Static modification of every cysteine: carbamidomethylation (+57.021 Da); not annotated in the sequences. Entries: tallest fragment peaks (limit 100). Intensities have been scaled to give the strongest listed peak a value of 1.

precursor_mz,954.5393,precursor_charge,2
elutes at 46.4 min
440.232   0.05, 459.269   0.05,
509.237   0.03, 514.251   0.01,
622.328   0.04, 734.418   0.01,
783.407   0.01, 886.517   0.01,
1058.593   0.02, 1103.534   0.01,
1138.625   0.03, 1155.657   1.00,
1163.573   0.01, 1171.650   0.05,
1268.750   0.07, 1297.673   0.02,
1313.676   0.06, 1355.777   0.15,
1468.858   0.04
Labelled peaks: y6 at 734.42, y9 +PNI at 1058.59, y10 +P at 1155.66, y11 +I at 1268.75, y12 +S at 1355.78, y13 +L at 1468.86, y10-NH3 at 1138.63, b5-H2O at 622.33
Rank 1: LYYLSIPPNIFVDVVR (90%)
Calculated monoisotopic mass: 1907.0557 Da
Intensity explained: 81%
Backbone bonds with an ion: 6 of 15
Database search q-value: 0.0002

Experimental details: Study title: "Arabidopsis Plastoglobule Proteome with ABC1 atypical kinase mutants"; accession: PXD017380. The origin of the sample is Arabidopsis thaliana. Sample conditions: strain: Col-0; time: 2.5 weeks growth; medium: soil, 16 hour photoperiod. Protein digestion was performed with trypsin. Note that the instrument was Q Exactive.